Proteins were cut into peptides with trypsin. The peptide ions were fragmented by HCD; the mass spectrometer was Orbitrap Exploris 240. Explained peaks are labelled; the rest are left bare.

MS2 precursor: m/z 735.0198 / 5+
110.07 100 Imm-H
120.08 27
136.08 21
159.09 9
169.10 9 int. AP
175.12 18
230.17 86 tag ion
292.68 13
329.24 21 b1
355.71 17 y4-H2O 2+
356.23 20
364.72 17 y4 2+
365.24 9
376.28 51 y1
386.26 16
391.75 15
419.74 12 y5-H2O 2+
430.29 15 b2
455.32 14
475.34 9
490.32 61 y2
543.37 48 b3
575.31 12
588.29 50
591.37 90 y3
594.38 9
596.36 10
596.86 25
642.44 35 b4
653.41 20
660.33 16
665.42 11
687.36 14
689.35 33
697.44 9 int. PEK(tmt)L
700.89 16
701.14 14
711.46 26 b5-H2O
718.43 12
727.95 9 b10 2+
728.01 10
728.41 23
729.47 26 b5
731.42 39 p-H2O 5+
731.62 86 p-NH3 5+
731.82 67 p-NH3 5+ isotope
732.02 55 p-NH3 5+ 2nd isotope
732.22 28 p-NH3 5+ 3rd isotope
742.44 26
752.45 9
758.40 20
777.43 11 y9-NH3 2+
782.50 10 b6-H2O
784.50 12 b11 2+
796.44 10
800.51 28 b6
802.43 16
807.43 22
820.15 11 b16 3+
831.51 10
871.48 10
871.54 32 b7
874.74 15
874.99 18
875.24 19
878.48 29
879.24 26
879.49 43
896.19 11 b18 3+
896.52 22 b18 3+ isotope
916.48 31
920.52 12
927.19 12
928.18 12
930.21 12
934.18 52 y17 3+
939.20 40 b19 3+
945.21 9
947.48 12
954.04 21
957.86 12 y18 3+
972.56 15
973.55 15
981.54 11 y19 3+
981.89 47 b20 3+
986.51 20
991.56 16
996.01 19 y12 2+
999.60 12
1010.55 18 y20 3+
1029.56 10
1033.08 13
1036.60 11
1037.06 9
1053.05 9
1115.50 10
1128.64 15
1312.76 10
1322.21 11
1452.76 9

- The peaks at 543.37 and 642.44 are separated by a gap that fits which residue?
  The interval measures 99.07 and matches valine (V), residue mass 99.07.

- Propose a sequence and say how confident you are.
  (tmt)-VTLVSAAPEK(tmt)LIC(cam)EMK(tmt)VEEQHTNK(tmt)
P(correct): 0.99
Probably co-isolated: (tmt)-VMDNLNLPK(tmt)PQQIDIAVPANMR (4+), giving 175.12 y1, 575.31 b3, 588.29 y5, 687.36 y6, 689.35 b4, 758.40 y7, 802.43 b5, 871.48 y8, 916.48 b6, 986.51 y9, 1029.56 b7, 1452.76 y13